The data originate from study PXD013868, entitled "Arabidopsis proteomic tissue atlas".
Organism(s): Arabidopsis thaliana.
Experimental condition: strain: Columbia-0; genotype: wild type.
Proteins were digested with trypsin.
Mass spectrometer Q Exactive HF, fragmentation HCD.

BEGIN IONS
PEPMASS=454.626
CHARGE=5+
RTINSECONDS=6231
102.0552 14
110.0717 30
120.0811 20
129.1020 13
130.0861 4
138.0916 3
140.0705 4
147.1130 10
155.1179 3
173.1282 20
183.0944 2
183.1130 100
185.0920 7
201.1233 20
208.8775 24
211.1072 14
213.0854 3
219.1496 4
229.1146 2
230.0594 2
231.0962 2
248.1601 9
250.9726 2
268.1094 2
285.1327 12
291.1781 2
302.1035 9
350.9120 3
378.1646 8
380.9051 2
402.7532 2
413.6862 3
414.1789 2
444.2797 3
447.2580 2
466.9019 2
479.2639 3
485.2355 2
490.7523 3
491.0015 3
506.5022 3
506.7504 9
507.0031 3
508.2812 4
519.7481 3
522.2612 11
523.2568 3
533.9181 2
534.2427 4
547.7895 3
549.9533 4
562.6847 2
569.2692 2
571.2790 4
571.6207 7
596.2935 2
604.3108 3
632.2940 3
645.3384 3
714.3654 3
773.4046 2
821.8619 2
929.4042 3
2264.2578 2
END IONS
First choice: EVETVFHEFGHALQHM[Oxidation]LTK (0.99)
Modified residues: oxidation on M16; Calculated monoisotopic mass: 2268.0997 Da; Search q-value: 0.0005; Precursor neutral mass: 2268.094 Da
Peak annotations: 110.0717 Imm-H, 120.0811 Imm-F, 201.1233 a2, 102.0552 a1, 211.1072 b2-H2O, 129.1020 y1-H2O, 522.2612 y13^3, 147.1130 y1, 248.1601 y2, 130.0861 y1-NH3, 571.2790 y14^3, 508.2812 y4, 714.3654 y12^2, 547.7895 y9^2, 604.3108 y15^3, 645.3384 y5, 444.2797 y4-CH4SO, 479.2639 y8^2, 773.4046 y6, 414.1789 internal-FHE, 229.1146 b2